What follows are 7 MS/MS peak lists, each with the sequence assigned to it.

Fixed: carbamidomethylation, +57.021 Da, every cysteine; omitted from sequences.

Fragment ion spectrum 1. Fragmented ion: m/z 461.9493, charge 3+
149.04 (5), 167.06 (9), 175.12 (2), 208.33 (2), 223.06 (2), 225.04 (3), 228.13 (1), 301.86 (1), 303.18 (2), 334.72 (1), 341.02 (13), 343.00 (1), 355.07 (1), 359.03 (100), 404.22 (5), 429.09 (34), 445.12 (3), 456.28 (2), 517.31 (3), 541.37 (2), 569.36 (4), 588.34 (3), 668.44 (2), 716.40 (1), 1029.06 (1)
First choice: KVDIIVQALTGAR, probability 90%
Mass error: +1.1 ppm | Backbone bonds with an ion: 8 of 12 | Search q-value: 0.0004
Fragment matches:
* 175.12 = y1
* 303.18 = y3
* 334.72 = b6++
* 404.22 = y4
* 456.28 = b4
* 517.31 = y5
* 541.37 = a5
* 569.36 = b5
* 588.34 = y6
* 668.44 = b6
* 716.40 = y7

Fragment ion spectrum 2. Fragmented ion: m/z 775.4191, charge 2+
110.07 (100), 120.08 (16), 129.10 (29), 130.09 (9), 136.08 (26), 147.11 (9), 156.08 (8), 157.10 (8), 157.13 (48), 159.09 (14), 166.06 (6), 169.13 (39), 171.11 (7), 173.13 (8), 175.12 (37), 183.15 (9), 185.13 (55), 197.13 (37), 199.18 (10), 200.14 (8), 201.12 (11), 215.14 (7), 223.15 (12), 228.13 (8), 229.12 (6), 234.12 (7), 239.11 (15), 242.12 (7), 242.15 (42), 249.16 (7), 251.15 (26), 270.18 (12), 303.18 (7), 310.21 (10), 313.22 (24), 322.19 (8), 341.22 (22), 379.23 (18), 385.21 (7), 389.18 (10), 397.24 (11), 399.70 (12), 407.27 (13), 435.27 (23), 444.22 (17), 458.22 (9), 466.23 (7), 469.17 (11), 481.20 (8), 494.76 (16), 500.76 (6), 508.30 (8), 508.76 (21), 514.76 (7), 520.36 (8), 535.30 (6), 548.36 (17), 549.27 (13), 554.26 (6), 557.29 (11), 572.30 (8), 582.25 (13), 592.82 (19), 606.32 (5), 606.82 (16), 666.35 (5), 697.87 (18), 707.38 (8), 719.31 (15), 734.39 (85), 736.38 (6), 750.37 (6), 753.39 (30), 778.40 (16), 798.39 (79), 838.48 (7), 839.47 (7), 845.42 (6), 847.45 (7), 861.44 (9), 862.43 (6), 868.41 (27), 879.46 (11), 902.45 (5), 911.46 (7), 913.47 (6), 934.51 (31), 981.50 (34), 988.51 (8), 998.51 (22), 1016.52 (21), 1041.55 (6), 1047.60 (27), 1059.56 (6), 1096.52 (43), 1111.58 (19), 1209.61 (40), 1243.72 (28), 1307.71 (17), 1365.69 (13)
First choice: AIGVLDIDSTVYQR, probability 99%
Mass error: +5.7 ppm | Backbone bonds with an ion: 11 of 13 | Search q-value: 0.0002
Fragment matches:
* 136.08 = Y immonium
* 157.13 = a2
* 175.12 = y1
* 185.13 = b2
* 242.15 = b3
* 270.18 = int(IGV)
* 303.18 = y2
* 313.22 = a4
* 341.22 = b4
* 385.21 = int(GVLD)
* 466.23 = y3
* 666.35 = y5
* 753.39 = y6
* 868.41 = y7
* 981.50 = y8
* 1096.52 = y9
* 1209.61 = y10
* 1365.69 = y12

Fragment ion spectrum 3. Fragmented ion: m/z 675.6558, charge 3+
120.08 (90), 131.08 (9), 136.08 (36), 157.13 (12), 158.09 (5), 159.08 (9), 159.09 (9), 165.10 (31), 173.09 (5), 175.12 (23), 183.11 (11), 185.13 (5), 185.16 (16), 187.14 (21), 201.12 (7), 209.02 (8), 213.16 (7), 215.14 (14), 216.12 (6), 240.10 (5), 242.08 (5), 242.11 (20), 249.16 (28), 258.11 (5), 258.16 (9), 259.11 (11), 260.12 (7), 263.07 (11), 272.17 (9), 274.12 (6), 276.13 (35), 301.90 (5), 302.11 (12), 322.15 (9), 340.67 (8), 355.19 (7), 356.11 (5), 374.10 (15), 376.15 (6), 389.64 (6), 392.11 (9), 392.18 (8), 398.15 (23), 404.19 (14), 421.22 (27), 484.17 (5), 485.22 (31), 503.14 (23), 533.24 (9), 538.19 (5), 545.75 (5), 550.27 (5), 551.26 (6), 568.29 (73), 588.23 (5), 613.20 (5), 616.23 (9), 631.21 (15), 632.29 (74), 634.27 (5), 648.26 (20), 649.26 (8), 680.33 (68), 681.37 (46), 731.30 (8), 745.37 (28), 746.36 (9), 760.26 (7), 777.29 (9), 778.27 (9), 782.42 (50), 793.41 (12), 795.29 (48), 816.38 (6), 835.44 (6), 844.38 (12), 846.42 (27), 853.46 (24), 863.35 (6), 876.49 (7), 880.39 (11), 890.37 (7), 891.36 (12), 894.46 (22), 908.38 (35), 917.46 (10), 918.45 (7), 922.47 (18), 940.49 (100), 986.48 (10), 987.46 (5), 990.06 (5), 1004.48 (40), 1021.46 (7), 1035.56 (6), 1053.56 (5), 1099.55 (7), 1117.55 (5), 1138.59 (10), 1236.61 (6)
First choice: FQQEDM(ox)LLSATLFYM(ox)R, probability 99%
Mass error: +3.6 ppm | Backbone bonds with an ion: 14 of 15 | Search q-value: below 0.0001
Fragment matches:
* 120.08 = F immonium
* 136.08 = Y immonium
* 158.09 = y1-NH3
* 175.12 = y1
* 242.11 = int(SAT-H2O)
* 258.16 = y2-CH4SO
* 259.11 = b2-NH3
* 260.12 = int(SAT)
* 276.13 = b2
* 322.15 = y2
* 374.10 = int(EDM(ox)-H2O)
* 376.15 = int(DM(ox)L)
* 392.11 = int(EDM(ox))
* 404.19 = b3
* 421.22 = y3-CH4SO
* 485.22 = y3
* 533.24 = b4
* 568.29 = y4-CH4SO
* 632.29 = y4
* 648.26 = b5
* 681.37 = y5-CH4SO
* 731.30 = b6-CH4SO
* 745.37 = y5
* 777.29 = b6-H2O
* 778.27 = b6-NH3
* 782.42 = y6-CH4SO
* 795.29 = b6
* 844.38 = b7-CH4SO
* 846.42 = y6
* 853.46 = y7-CH4SO
* 880.39 = a7
* 890.37 = b7-H2O
* 891.36 = b7-NH3
* 908.38 = b7
* 917.46 = y7
* 940.49 = y8-CH4SO
* 986.48 = y8-H2O
* 987.46 = y8-NH3
* 1004.48 = y8
* 1021.46 = b8
* 1053.56 = y9-CH4SO
* 1099.55 = y9-H2O
* 1117.55 = y9

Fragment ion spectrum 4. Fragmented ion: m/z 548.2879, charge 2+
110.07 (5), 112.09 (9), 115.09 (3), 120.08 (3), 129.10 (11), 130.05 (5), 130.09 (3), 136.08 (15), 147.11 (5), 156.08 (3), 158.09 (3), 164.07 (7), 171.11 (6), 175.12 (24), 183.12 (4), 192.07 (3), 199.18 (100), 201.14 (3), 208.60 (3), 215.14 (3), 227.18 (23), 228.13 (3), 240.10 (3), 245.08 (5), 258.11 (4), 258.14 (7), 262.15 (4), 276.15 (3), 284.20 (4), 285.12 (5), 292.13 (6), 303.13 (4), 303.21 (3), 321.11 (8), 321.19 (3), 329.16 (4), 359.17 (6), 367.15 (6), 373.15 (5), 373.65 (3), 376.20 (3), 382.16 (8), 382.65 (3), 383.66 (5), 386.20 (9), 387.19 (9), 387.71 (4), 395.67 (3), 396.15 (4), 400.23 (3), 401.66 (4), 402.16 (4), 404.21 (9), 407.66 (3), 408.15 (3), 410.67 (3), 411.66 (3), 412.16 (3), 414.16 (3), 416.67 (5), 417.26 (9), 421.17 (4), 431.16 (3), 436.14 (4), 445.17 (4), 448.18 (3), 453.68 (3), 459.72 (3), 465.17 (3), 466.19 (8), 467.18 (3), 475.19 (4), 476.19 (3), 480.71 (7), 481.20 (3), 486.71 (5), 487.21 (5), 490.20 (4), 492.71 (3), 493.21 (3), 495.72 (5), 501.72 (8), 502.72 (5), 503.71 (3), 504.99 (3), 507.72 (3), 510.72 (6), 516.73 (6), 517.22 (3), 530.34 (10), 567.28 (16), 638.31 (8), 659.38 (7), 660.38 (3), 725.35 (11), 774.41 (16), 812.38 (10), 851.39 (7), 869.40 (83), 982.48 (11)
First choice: LLGSSAYQEK, probability 99%
Mass error: +0.4 ppm | Backbone bonds with an ion: 9 of 9 | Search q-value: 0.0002
Fragment matches:
* 129.10 = y1-H2O
* 130.09 = y1-NH3
* 136.08 = Y immonium
* 147.11 = y1
* 171.11 = int(LG)
* 199.18 = a2
* 227.18 = b2
* 240.10 = int(QE-H2O)
* 258.11 = int(QE)
* 258.14 = y2-H2O
* 276.15 = y2
* 284.20 = b3
* 292.13 = int(YQ)
* 303.13 = int(GSSA)
* 386.20 = y3-H2O
* 387.19 = y3-NH3
* 404.21 = y3
* 421.17 = int(YQE)
* 567.28 = y4
* 638.31 = y5
* 725.35 = y6
* 812.38 = y7
* 851.39 = y8-H2O
* 869.40 = y8
* 982.48 = y9

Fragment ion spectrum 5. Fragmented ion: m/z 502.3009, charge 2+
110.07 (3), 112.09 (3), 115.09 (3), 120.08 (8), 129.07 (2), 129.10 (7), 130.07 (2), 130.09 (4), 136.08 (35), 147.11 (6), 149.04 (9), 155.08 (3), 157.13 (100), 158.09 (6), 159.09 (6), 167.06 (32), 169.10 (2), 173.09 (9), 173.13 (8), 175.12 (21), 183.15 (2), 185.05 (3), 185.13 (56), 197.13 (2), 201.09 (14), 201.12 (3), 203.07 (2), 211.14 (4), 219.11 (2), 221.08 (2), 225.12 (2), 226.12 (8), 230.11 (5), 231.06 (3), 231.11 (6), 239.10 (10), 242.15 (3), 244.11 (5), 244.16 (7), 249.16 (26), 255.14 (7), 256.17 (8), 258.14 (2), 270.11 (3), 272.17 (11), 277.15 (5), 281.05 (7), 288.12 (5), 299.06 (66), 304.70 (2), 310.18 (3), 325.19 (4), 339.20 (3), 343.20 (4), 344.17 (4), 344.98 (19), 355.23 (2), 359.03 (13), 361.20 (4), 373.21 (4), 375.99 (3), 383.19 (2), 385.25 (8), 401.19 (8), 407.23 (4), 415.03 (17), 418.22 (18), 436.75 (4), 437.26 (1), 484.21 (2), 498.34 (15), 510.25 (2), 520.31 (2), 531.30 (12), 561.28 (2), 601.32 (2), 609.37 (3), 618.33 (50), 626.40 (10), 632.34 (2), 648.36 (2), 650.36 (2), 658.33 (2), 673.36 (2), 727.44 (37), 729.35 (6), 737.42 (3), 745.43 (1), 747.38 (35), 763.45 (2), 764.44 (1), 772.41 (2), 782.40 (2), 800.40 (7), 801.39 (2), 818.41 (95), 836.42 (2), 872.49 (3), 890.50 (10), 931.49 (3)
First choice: IYTQLLPR, probability 99%
Mass error: +1.0 ppm | Backbone bonds with an ion: 7 of 7 | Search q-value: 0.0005
Fragment matches:
* 112.09 = R-NH3 immonium
* 136.08 = Y immonium
* 158.09 = y1-NH3
* 175.12 = y1
* 249.16 = a2
* 255.14 = y2-NH3
* 272.17 = y2
* 277.15 = b2
* 325.19 = int(TQL-H2O)
* 343.20 = int(TQL)
* 355.23 = int(QLL)
* 385.25 = y3
* 436.75 = y7-H2O++
* 498.34 = y4
* 609.37 = y5-NH3
* 626.40 = y5
* 727.44 = y6
* 872.49 = y7-H2O
* 890.50 = y7

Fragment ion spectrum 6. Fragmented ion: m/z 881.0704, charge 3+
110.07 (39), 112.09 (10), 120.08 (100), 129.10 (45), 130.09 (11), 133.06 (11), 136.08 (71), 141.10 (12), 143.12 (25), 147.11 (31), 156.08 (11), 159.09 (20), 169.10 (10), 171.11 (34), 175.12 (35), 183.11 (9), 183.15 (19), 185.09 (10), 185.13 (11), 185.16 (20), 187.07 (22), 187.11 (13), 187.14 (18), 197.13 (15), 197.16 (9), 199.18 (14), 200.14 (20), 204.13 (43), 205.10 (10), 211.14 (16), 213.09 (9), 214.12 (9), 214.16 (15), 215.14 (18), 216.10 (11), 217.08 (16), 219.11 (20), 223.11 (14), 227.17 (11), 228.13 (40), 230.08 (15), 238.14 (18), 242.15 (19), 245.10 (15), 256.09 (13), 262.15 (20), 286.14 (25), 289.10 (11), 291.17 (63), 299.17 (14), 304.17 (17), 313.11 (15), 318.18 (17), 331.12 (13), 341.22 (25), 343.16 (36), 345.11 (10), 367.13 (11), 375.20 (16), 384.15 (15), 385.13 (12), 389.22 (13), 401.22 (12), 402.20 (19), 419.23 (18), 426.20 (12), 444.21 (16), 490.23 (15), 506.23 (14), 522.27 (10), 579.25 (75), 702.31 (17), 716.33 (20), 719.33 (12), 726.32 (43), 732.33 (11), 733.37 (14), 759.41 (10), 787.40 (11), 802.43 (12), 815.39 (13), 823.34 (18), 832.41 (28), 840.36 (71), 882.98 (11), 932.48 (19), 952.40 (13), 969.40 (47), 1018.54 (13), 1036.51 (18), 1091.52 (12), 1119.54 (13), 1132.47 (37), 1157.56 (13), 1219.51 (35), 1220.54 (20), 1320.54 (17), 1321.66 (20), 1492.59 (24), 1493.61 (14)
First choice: LNDTAFAVFGLGDTSYENFCQSGK, probability 99%
Mass error: +3.5 ppm | Backbone bonds with an ion: 17 of 23 | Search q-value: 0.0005
Fragment matches:
* 120.08 = F immonium
* 129.10 = y1-H2O
* 130.09 = y1-NH3
* 136.08 = Y immonium
* 143.12 = int(AV-CO)
* 147.11 = y1
* 171.11 = int(AV)
* 187.11 = y2-NH3
* 200.14 = a2
* 204.13 = y2
* 205.10 = int(FG)
* 216.10 = int(QS)
* 217.08 = int(DT)
* 219.11 = int(AF)
* 228.13 = b2
* 230.08 = int(ND)
* 286.14 = int(LGD)
* 289.10 = int(CQ)
* 291.17 = y3
* 304.17 = int(VFG)
* 313.11 = int(NDT-H2O)
* 318.18 = int(FAV)
* 331.12 = int(NDT)
* 343.16 = b3
* 375.20 = int(AVFG)
* 401.22 = y4-H2O
* 402.20 = y4-NH3
* 419.23 = y4
* 426.20 = b4-H2O
* 444.21 = b4
* 579.25 = y5
* 716.33 = b7-NH3
* 726.32 = y6
* 815.39 = b8-NH3
* 823.34 = y7-NH3
* 832.41 = b8
* 840.36 = y7
* 952.40 = y8-NH3
* 969.40 = y8
* 1036.51 = b10
* 1132.47 = y9
* 1219.51 = y10
* 1320.54 = y11
* 1321.66 = b13
* 1492.59 = y13

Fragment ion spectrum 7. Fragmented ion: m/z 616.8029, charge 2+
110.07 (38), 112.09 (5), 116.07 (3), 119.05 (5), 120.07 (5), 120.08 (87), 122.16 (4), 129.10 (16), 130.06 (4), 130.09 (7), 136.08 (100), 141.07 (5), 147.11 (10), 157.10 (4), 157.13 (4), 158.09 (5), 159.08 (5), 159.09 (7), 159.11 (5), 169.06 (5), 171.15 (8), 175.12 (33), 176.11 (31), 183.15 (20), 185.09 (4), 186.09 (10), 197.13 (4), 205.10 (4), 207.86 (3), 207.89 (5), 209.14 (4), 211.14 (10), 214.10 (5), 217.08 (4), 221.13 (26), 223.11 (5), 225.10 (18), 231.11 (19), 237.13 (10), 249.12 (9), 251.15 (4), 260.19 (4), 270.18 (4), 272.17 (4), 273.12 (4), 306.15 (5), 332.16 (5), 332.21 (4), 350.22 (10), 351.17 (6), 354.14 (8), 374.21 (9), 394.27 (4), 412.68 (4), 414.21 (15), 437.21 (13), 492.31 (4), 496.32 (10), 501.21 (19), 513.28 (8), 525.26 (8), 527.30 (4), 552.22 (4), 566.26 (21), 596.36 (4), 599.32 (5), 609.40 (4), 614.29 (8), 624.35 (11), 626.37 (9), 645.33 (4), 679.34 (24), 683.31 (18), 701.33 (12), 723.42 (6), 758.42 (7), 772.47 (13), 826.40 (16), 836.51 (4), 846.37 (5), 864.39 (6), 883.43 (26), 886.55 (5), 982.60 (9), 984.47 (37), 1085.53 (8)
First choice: FTTGFLEFDR, probability 99%
Mass error: +3.2 ppm | Backbone bonds with an ion: 8 of 9 | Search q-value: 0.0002
Fragment matches:
* 112.09 = R-NH3 immonium
* 120.08 = F immonium
* 158.09 = y1-NH3
* 175.12 = y1
* 221.13 = a2
* 231.11 = b2-H2O
* 249.12 = b2
* 273.12 = y2-NH3
* 332.16 = b3-H2O
* 437.21 = y3
* 566.26 = y4
* 679.34 = y5
* 826.40 = y6
* 883.43 = y7
* 984.47 = y8
* 1085.53 = y9

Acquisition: The peptides result from digestion with trypsin. Peptides were fragmented with HCD and the spectra were recorded on Q Exactive.